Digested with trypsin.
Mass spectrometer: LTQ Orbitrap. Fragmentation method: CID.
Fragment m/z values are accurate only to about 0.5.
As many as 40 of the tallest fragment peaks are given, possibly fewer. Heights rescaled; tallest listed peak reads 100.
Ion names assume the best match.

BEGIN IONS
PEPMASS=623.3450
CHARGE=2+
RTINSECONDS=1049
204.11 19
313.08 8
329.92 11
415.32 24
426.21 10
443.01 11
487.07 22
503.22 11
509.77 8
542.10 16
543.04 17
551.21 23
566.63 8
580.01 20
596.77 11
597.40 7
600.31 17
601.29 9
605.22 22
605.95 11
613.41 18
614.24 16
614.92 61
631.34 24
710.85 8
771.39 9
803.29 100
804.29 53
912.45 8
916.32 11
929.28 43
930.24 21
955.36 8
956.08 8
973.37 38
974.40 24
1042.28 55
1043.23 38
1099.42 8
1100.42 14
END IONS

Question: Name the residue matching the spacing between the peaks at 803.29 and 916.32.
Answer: Spacing 113.03 -> leucine or isoleucine (L/I), residue mass 113.08.

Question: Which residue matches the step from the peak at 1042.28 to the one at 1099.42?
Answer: The gap equals 57.14 and corresponds to glycine (G), which has a residue mass of 57.02.

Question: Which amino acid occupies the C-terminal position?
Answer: Residue: lysine (K).

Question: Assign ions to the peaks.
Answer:
204.11  y2+
313.08  b4-NH3+
329.92  b4+
443.01  b5+
487.07  y10++
503.22  y5+
551.21  y11++
631.34  y6+
803.29  y8+
804.29  y8+ iso1
916.32  y9+
929.28  b10+
930.24  b10+ iso1
955.36  y10-H2O+
973.37  y10+
974.40  y10+ iso1
1042.28  b11+
1043.23  b11+ iso1
1099.42  b12+

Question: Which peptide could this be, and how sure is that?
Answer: SGQGIGDKSVIGK
Confidence in the match: 0.99

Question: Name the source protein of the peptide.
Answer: Pyruvate kinase (C8U37_10753, A0A2T5ILI6), residues 478 to 490.

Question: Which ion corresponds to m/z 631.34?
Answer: Ion: y6+. m/z: 631.34. Corresponds to the last 6 residues (KSVIGK), charge 1+.

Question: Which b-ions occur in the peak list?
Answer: b4, b5, b10, b11 and b12.